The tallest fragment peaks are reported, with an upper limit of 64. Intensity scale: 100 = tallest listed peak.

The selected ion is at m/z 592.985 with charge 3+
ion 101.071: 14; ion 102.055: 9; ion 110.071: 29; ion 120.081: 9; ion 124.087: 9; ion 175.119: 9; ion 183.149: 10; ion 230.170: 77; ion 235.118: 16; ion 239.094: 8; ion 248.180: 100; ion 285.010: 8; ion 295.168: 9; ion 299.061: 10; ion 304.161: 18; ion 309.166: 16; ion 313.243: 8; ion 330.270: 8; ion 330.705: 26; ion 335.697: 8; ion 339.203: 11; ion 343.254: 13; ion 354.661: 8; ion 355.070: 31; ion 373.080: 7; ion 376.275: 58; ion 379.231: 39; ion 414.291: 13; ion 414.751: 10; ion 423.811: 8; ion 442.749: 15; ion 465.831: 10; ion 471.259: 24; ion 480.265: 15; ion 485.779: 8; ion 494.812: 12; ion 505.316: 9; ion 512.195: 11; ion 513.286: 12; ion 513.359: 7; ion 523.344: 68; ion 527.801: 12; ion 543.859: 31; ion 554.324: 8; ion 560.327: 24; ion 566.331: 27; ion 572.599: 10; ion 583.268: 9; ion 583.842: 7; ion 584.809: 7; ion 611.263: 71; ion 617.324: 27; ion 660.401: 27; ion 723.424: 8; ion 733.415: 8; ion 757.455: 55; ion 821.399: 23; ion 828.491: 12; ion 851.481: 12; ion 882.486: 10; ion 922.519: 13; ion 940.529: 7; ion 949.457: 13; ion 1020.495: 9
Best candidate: [+229.1629]-S[+79.9663]DVPIQAPHFK[+229.1629] (prob. 0.99)
Modified residues: a TMT 6/10/11-plex tag on the N-terminus, phosphorylation on S1 and a TMT 6/10/11-plex tag on K11 | Monoisotopic mass: 1775.9377 Da | Backbone bonds with an ion: 8 of 10 | Protein match: Titin (Ttn, A2ASS6) | Protein positions: 32710-32720 | Species: Mus musculus | Order not shown by the fragments: S1-D2, P4-I5
Peak identities:
* 376.275 = y1
* 523.344 = y2
* 660.401 = y3
* 330.705 = y3 2+
* 757.455 = y4
* 379.231 = y4 2+
* 828.491 = y5
* 414.751 = y5 2+
* 583.842 = y8 2+
* 512.195 = b2
* 611.263 = b3
* 821.399 = b5
* 949.457 = b6
* 1020.495 = b7
* 513.286 = b3-H3PO4
* 723.424 = b5-H3PO4
* 851.481 = b6-H3PO4
* 922.519 = b7-H3PO4
* 583.268 = a3
* 560.327 = p-H3PO4 3+
* 235.118 = int(PH)
* 339.203 = int(PIQ)
* 101.071 = immonium Q
* 110.071 = immonium H
* 120.081 = immonium F
* 230.170 = tag ion

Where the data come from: This sample is of Mus musculus origin. Experimental condition: strain: C57BL/6J; material: quadriceps muscle; extract: TiO2 phosphopeptide enrichment (acetyl-lysine flow-through); sex: female; mixed groups: young, aged, aged + Corylin, pooled reference. Proteins were digested with trypsin. Measured on Orbitrap Fusion Lumos.